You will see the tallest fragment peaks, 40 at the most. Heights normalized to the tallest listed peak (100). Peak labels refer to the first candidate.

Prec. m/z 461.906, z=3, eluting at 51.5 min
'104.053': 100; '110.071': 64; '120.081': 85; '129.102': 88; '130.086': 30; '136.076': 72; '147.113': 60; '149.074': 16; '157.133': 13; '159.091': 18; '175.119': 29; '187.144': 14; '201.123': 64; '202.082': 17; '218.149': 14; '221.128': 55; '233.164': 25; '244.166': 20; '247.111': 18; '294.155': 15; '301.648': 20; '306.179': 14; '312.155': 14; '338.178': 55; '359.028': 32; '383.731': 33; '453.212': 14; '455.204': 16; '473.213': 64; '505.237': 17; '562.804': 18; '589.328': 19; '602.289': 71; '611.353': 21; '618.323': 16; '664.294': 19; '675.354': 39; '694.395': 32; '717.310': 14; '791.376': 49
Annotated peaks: 147.113 (y1 +K), 218.149 (y2 +A), 589.328 (y6), 562.804 (y11 2+), 129.102 (y1-H2O), 130.086 (y1-NH3), 201.123 (y2-NH3), 618.323 (y12-NH3 2+), 104.053 (imm M), 110.071 (imm H)
Call: MQAIDHVVNSAAK
Estimated confidence: 75%

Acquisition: Proteins were digested with trypsin. The peptide ions were fragmented by HCD.